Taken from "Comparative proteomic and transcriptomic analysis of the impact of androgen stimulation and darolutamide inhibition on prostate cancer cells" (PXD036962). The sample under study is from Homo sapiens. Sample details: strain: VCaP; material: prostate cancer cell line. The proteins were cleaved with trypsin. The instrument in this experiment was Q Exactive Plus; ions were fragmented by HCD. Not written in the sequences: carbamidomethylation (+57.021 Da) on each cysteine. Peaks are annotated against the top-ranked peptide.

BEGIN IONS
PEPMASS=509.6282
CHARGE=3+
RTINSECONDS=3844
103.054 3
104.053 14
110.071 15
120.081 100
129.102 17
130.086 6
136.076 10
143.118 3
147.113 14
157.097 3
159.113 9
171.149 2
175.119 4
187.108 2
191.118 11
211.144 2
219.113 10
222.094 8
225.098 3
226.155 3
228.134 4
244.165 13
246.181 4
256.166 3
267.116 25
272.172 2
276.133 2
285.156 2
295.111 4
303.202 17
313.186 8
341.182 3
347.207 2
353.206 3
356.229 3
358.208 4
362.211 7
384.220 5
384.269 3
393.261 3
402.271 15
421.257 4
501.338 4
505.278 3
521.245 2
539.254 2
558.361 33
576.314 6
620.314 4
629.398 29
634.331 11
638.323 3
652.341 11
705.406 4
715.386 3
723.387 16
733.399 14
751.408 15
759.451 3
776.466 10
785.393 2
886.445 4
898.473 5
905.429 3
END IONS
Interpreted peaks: [(147.113, "y(1)"), (246.181, "y(2)"), (303.202, "y(3)"), (402.271, "y(4)"), (501.338, "y(5)"), (558.361, "y(6)"), (629.398, "y(7)"), (776.466, "y(8)"), (421.257, "b(4)"), (652.341, "b(7)"), (751.408, "b(8)"), (898.473, "b(9)"), (129.102, "y(1)-H2O"), (130.086, "y(1)-NH3"), (634.331, "b(7)-H2O"), (733.399, "b(8)-H2O"), (143.118, "a(2)"), (393.261, "a(4)"), (157.097, "int(GV)"), (159.113, "int(SV-CO)"), (187.108, "int(SV)"), (191.118, "int(FA-CO)"), (219.113, "int(FA)"), (225.098, "int(HS)"), (228.134, "int(AGV)"), (256.166, "int(GVV)"), (276.133, "int(FAG)"), (313.186, "int(GVVG)"), (110.071, "immonium H"), (120.081, "immonium F")]
Best candidate: IGLHSGSVFAGVVGVK
Assignment confidence: 99%
Next best: n/a
Modifications: none
Molecular formula: C70H115N19O19
Precursor mass error: +0.7 ppm
Protein match: Guanylate cyclase soluble subunit alpha-1 (GUCY1A1, Q02108)
Residues: 575-590
Species: Homo sapiens
Stretches of unproven order: I1-H4, S5-S7